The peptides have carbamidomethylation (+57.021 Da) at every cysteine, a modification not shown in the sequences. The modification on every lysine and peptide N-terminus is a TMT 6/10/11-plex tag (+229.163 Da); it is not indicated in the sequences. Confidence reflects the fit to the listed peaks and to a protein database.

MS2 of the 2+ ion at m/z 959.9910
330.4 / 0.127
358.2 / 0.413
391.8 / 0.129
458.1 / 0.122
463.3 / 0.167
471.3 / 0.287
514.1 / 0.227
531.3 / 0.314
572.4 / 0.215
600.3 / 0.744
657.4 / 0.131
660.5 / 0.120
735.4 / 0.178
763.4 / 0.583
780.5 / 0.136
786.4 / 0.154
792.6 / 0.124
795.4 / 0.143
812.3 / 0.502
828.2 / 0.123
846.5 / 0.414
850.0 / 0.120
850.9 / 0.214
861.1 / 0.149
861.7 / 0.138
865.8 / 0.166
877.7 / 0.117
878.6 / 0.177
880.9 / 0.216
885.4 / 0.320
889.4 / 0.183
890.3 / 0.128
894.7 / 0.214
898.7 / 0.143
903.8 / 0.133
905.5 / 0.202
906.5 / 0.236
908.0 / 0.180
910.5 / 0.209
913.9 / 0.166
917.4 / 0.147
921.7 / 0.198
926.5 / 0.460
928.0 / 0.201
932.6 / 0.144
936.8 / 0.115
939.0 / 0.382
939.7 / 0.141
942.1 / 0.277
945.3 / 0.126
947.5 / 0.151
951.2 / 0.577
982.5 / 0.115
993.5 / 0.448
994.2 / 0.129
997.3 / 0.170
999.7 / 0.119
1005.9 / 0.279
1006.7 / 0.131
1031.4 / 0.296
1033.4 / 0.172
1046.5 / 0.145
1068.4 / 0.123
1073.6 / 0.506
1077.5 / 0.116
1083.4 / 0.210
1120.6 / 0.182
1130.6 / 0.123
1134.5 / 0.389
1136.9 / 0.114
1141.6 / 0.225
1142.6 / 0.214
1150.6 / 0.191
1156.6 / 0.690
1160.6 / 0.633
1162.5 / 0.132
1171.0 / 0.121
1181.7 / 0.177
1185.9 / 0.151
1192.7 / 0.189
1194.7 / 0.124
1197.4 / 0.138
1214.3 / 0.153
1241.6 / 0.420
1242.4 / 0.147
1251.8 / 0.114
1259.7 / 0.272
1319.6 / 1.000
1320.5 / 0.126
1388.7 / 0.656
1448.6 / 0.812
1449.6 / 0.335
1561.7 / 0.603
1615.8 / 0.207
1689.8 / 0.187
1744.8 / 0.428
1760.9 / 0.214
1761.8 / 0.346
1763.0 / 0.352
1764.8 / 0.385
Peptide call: QIEYYFSVENLER
Conf.: 99%
Modified residues: only the fixed ones | Calculated mass: 1917.9675 Da | Mass error: -0.0 ppm | Bond coverage: 11 of 12 | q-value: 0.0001 | Organism: Homo sapiens | Order not shown by the fragments: N10-L11
Fragment assignments: 531.3 = y4 | 846.5 = y7 | 993.5 = y8 | 1156.6 = y9 | 1319.6 = y10 | 1448.6 = y11 | 1561.7 = y12 | 358.2 = b1 | 471.3 = b2 | 600.3 = b3 | 763.4 = b4 | 926.5 = b5 | 1073.6 = b6 | 1160.6 = b7 | 1259.7 = b8 | 1388.7 = b9 | 1615.8 = b11 | 1744.8 = b12 | 1241.6 = b8-H2O | 572.4 = a3 | 735.4 = a4 | 660.5 = y5 or y10²⁺ | 951.2 = precursor-H2O²⁺ | 1242.4 = b8-H2O M+1 | 1320.5 = y10 M+1 | 1449.6 = y11 M+1

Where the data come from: Sample species: Homo sapiens. Recorded for this sample: fraction: 5. Enzyme: trypsin. How were the spectra acquired? On Orbitrap Fusion Lumos, using CID. Fragments were measured at unit resolution, so match them within 0.5 m/z.